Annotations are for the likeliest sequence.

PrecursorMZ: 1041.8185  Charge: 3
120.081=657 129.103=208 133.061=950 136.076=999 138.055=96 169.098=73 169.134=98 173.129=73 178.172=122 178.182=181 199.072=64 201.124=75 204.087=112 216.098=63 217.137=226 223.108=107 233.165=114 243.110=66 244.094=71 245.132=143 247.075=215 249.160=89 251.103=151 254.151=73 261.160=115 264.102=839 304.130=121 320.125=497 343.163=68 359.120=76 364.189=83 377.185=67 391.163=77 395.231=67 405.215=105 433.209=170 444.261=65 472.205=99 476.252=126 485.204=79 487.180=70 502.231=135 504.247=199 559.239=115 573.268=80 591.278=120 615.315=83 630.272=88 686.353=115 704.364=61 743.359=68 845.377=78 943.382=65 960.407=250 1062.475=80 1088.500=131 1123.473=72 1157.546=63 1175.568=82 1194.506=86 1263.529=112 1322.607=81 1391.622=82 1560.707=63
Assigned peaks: 133.06 [y1 +N]; 264.10 [y2 +M]; 377.19 [y3 +I]; 320.13 [b3 +GDF]; 433.21 [b4 +L]; 504.25 [b5 +A]; 591.28 [b6 +S]; 704.36 [b7 +L]; 1062.48 [b10 +END]; 1175.57 [b11 +I]; 247.08 [y2-NH3]; 573.27 [b6-H2O]; 686.35 [b7-H2O]; 1157.55 [b11-H2O]; 405.22 [a4]; 476.25 [a5]; 169.10 [int(PA)]; 173.13 [int(SL-CO)]; 201.12 [int(SL)]; 216.10 [int(TN)]; 217.14 [int(IM-CO)]; 223.11 [int(SY-CO)]; 233.17 [int(FL-CO)]; 243.11 [int(NQ)]; 244.09 [int(EN)]; 245.13 [int(IM)]; 251.10 [int(SY)]; 261.16 [int(FL)]; 343.16 [int(NDI)]; 359.12 [int(END)]; 364.19 [int(SYI)]; 444.26 [int(KPAF)]; 472.21 [int(LEND)]; 485.20 [int(YASY)]; 487.18 [int(NQED)]; 120.08 [immonium F]; 136.08 [immonium Y]
Peptide candidates:
1. GDFLASLENDIKPAFGTNQEDYASYIMN [0.90]
Mods: none
Calculated monoisotopic mass: 3122.4179 Da
Explained intensity: 72%
Bonds covered: 10 of 27
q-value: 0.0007
Residues whose order the peaks leave open: G1-F3, E8-D10, K12-Y25

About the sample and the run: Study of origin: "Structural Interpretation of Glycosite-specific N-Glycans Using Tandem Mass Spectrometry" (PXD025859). Experimental condition: organism: Mus musculus; material: brain; treatment: untreated; extract: MAX glycopeptide enrichment. The proteins had been digested by trypsin. The instrument was Orbitrap Fusion Lumos, and the fragmentation method was HCD.